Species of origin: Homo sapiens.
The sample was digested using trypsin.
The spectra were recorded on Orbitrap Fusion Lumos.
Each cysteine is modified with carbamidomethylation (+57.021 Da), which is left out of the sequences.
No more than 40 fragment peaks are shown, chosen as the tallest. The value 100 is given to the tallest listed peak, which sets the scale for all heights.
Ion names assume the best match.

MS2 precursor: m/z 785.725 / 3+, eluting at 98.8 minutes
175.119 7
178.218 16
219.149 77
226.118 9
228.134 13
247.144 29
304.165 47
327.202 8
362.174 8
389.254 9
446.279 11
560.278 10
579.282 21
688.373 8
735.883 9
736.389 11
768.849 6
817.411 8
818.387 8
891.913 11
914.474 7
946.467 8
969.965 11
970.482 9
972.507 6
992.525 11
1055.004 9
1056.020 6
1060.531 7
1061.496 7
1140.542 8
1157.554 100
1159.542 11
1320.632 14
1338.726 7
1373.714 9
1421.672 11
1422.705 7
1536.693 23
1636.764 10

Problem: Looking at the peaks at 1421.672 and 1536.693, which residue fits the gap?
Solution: The gap comes to 115.021. The residue that fits is aspartate (D), residue mass 115.027.

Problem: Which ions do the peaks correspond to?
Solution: 175.119 (y1) | 560.278 (y4) | 688.373 (y5) | 817.411 (y6) | 946.467 (y7) | 1157.554 (y9) | 579.282 (y9++) | 1320.632 (y10) | 1421.672 (y11) | 1536.693 (y12) | 768.849 (y12++) | 818.387 (y13++) | 891.913 (y14++) | 969.965 (y16++) | 1055.004 (y18++) | 247.144 (b2) | 304.165 (b3) | 1140.542 (y9-NH3) | 219.149 (a2) | 228.134 (int(GLG)) | 327.202 (int(VGLG)) | 362.174 (int(FVD))

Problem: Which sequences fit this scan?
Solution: FVGLGVFVDTYPNEEKQQER
Probability correct: 0.99

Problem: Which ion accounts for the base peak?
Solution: The ion y9 gives the peak at m/z 1157.554; it corresponds to the last 9 residues (PNEEKQQER), charge 1+.

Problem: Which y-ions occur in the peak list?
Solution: y1, y4, y5, y6, y7, y9, y10, y11, y12, y13, y14, y16 and y18.

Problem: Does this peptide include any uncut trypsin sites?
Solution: It contains 1, located after K16.